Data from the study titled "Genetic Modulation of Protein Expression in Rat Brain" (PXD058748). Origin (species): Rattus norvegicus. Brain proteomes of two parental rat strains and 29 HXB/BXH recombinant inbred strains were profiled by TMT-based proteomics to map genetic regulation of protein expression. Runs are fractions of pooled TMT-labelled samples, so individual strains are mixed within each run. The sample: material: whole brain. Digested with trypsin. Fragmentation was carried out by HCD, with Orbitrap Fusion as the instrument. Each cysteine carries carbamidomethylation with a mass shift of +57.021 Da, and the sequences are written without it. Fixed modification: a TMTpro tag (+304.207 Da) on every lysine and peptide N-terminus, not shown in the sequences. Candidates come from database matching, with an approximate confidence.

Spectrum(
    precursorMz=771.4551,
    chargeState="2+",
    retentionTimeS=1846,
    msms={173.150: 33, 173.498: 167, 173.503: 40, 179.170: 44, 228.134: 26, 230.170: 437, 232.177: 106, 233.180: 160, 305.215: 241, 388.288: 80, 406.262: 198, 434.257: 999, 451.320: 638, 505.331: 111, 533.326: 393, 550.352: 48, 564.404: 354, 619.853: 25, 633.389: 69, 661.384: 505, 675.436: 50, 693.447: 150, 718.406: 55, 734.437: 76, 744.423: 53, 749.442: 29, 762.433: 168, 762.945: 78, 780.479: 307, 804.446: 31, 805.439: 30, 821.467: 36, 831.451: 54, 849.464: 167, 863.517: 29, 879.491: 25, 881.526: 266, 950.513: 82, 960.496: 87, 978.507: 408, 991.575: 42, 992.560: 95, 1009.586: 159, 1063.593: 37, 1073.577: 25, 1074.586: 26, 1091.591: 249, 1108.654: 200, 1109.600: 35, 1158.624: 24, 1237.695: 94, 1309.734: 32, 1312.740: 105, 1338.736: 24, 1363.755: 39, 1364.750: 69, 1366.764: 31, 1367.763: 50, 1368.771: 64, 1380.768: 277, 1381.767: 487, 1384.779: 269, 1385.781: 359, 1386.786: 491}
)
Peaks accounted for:
y1 +K 451.320
y2 +L 564.404
y3 +E 693.447
y4 +S 780.479
y5 +T 881.526
y6 +Q 1009.586
y7 +V 1108.654
b1 +E 434.257
b2 +V 533.326
b3 +Q 661.384
b4 +T 762.433
b5 +S 849.464
b6 +E 978.507
b7 +L 1091.591
y3-H2O 675.436
y5-H2O 863.517
y6-H2O 991.575
y6-NH3 992.560
b4-H2O 744.423
b5-H2O 831.451
b6-H2O 960.496
b7-H2O 1073.577
a1 406.262
a2 505.331
a3 633.389
a4 734.437
a5 821.467
a6 950.513
a7 1063.593
parent-NH3++ 762.945
internal-VQ 228.134
intact tag 305.215
b7-H2O isotope 1074.586
Peptide: EVQTSELK - 99%
Modified residues: only the fixed ones | Chemical formula: C55[13C]14H118N12[15N]4O22 | Theoretical neutral mass: 1540.8958 Da | Share of listed intensity explained: 63% | Organism: Rattus norvegicus | Neutral mass: 1540.896 Da